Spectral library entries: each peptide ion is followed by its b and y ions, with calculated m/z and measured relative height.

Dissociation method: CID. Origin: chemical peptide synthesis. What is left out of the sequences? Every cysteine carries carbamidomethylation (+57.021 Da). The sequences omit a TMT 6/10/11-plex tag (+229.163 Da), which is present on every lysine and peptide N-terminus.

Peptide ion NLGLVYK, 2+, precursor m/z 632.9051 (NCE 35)
344.2131 : 51% "b1", 376.2757 : 29% "y1",
404.7601 : 3% "y5++", 457.2972 : 36% "b2",
461.3022 : 3% "y6++", 514.3187 : 49% "b3",
539.3391 : 100% "y2", 627.4027 : 14% "b4",
638.4075 : 25% "y3", 726.4711 : 45% "b5",
751.4915 : 20% "y4", 808.5130 : 68% "y5",
889.5345 : 24% "b6", 921.5970 : 44% "y6"

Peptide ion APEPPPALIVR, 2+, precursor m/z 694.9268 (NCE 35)
274.1874 : 2% "y2", 301.2073 : 47% "b1",
334.7263 : 1% "y6++", 383.2527 : 5% "y7++",
398.2601 : 2% "b2", 431.7791 : 13% "y8++",
500.3555 : 2% "y4", 527.3027 : 58% "b3",
544.8268 : 1% "y10++", 624.3555 : 3% "b4",
668.4454 : 4% "y6", 765.4981 : 5% "y7",
862.5509 : 89% "y8", 889.4981 : 5% "b7",
991.5935 : 2% "y9", 1002.5822 : 5% "b8",
1088.6462 : 100% "y10", 1115.6663 : 4% "b9",
1214.7346 : 6% "b10"

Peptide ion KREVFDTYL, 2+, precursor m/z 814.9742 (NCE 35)
486.3238 : 3% "b4++", 559.8580 : 5% "b5++",
587.4281 : 3% "b1", 617.3714 : 100% "b6++",
667.8953 : 11% "b7++", 743.5292 : 1% "b2",
749.4269 : 22% "b8++", 757.3767 : 1% "y6",
872.5718 : 1% "b3", 1042.5204 : 1% "y8"

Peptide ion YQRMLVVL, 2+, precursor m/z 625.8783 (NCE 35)
231.1703 : 3% "y2", 365.7358 : 2% "y6++",
393.2336 : 3% "b1", 404.7205 : 4% "b4++",
461.2625 : 20% "b5++", 510.7967 : 45% "b6++",
521.2921 : 3% "b2", 560.3309 : 100% "b7++",
574.3633 : 2% "y5", 677.3932 : 1% "b3",
730.4644 : 1% "y6", 858.5229 : 5% "y7",
921.5178 : 6% "b5", 1020.5862 : 12% "b6",
1119.6547 : 2% "b7"